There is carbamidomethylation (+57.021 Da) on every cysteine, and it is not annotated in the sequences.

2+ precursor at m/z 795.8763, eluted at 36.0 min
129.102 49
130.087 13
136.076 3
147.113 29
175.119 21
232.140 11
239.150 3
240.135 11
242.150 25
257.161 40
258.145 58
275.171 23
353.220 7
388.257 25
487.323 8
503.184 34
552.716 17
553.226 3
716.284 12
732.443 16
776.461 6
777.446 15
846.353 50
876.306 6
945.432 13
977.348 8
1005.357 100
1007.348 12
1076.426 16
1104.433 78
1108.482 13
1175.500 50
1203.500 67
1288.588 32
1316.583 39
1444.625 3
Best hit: EGRDEECEVVLQK
ID confidence: 0.99
PTMs: only the fixed ones; Formula: C64H107N19O26S; Observed mass: 1589.738 Da; Residues whose order the peaks leave open: E1-E6
Assignments:
| m/z | ion |
|---|---|
| 147.11 | y1 |
| 275.17 | y2 |
| 388.26 | y3 |
| 487.32 | y4 |
| 716.28 | b6 |
| 876.31 | b7 |
| 1005.36 | b8 |
| 503.18 | b8(2+) |
| 1104.43 | b9 |
| 552.72 | b9(2+) |
| 1203.50 | b10 |
| 1316.58 | b11 |
| 1444.63 | b12 |
| 129.10 | y1-18 |
| 130.09 | y1-17 |
| 257.16 | y2-18 |
| 258.15 | y2-17 |
| 1076.43 | a9 |
| 1175.50 | a10 |
| 1288.59 | a11 |
| 242.15 | internal-LQ |

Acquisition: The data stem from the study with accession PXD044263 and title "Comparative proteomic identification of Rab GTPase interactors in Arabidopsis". The material is from Arabidopsis thaliana. Conditions of this sample: strain: Col-0; material: roots; treatment: naphthyl acetic acid; dose: 5 µM; time: 3 days after treatment (17 days growth); medium: 0.3x Murashige and Skoog, 1% sucrose, liquid; extract: anti-GFP co-immunoprecipitation of crosslinked microsomes. Enzyme used for proteolysis: trypsin. MS used: Q Exactive.